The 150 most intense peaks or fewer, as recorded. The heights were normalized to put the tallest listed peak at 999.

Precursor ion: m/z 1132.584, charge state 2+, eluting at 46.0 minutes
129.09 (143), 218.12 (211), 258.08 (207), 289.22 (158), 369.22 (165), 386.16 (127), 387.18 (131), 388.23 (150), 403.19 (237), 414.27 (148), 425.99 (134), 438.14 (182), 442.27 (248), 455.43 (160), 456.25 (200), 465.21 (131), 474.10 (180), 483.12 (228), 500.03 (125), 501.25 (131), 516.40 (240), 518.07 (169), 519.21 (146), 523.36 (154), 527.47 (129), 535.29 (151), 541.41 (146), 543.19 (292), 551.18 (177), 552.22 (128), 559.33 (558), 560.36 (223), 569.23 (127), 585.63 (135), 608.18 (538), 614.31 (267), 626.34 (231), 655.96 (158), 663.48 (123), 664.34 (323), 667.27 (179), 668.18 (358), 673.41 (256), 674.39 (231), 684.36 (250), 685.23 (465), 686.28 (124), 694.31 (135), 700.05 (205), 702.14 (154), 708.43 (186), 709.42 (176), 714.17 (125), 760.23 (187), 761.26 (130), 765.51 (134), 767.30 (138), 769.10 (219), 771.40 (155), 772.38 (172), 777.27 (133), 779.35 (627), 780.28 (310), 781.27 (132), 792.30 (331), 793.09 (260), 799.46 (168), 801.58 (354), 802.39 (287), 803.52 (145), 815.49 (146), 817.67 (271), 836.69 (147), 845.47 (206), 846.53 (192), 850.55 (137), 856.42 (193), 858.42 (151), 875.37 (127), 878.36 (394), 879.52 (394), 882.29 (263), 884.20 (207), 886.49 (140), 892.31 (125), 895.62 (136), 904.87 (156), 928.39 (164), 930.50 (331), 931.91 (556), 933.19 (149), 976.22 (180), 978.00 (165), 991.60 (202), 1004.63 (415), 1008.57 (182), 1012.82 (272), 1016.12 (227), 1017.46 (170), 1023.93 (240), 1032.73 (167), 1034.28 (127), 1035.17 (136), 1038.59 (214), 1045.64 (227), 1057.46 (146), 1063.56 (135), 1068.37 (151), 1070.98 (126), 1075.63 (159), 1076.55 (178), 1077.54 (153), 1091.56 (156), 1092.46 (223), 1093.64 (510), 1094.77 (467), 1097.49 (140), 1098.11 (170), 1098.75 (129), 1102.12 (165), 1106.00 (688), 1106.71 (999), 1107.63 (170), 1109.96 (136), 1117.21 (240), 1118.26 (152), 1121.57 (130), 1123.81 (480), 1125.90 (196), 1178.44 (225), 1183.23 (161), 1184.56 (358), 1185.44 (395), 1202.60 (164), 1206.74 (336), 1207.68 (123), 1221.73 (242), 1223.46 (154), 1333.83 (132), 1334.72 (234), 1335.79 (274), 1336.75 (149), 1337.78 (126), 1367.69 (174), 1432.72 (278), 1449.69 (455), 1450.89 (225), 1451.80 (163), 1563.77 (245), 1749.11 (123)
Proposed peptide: SNGQMLAINEIYEKNPTTIK - 99%
Modified residues: none
Formula: C98H162N26O33S
Calculated monoisotopic mass: 2263.1518 Da
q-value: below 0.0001
Observed mass: 2263.153 Da
Stretches of unproven order: S1-Q4, A7-I8, P16-K20
Peak identities:
129.09	y1-H2O
369.22	b4-H2O
387.18	b4
501.25	b5-NH3
518.07	b5
559.33	y5
560.36	y5 iso1
614.31	b6-NH3
668.18	y11++
673.41	y6
684.36	b7-H2O
685.23	b7-NH3
686.28	b7-NH3 iso1
801.58	y7
815.49	b8
817.67	y14++
930.50	y8
1075.63	y9-H2O
1076.55	y9-NH3
1077.54	y9-NH3 iso1
1093.64	y9
1123.81	precursor-H2O++
1206.74	y10
1207.68	y10 iso1
1334.72	b12
1335.79	y11
1336.75	y11 iso1
1432.72	y12-NH3
1449.69	y12
1450.89	y12 iso1

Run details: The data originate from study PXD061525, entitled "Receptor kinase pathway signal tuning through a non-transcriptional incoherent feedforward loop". The sample analysed here came from Arabidopsis thaliana. Sample conditions: treatment: CLE45 peptide; material: roots; dose: 20 nM; time: 3 h treatment; extract: anti-GFP immunoprecipitate, gel lane 15-250 kDa. Digestion enzyme: trypsin. Spectra were acquired on Orbitrap Fusion. Low-resolution MS/MS; allow 0.5 m/z on fragment masses.